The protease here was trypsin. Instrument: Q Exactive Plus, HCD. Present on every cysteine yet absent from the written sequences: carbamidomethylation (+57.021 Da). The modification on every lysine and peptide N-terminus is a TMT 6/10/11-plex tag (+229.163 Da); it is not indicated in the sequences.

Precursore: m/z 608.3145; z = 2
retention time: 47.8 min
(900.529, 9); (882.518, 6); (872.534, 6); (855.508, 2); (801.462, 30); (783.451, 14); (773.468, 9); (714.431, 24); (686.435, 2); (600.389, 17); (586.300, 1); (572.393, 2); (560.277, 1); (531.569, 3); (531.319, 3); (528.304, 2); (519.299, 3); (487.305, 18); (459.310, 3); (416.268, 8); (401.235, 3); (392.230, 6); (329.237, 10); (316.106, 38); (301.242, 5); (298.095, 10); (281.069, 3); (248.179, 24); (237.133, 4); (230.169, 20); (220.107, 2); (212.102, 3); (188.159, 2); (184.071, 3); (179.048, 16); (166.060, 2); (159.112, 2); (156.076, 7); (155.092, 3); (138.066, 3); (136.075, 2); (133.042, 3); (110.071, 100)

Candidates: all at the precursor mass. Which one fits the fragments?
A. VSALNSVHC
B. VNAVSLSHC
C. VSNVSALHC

Candidate A. b and y ion matches: 10 for A, 5 for B and 6 for C.

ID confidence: 0.90
Peaks accounted for: {"y1 +C": 179.048, "y2 +H": 316.106, "b1 +V": 329.237, "b2 +S": 416.268, "b3 +A": 487.305, "b4 +L": 600.389, "b5 +N": 714.431, "b6 +S": 801.462, "b7 +V": 900.529, "b8(2+) +H": 519.299, "y2-H2O": 298.095, "b6-H2O": 783.451, "b7-H2O": 882.518, "a1": 301.242, "a3": 459.310, "a4": 572.393, "a5": 686.435, "a6": 773.468, "a7": 872.534, "VH internal": 237.133, "immonium H": 110.071, "immonium C(cam)": 133.042, "cleaved tag": 230.169}